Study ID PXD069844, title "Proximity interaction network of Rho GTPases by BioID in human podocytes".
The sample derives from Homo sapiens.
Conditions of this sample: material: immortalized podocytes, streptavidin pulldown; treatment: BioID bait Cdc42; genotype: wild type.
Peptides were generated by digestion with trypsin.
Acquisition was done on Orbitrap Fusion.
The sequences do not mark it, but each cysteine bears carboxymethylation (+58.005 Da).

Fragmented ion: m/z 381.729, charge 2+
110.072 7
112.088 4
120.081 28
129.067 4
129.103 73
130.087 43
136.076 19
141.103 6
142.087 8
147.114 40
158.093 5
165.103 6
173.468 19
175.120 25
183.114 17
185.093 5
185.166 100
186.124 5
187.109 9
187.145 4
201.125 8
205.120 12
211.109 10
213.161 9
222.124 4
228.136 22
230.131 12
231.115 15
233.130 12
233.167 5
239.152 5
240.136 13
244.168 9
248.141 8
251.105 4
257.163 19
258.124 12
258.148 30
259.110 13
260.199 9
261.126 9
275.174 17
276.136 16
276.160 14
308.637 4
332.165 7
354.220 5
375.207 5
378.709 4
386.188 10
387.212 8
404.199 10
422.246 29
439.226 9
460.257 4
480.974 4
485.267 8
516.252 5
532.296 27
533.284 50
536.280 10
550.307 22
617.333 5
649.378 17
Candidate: no peptide assigned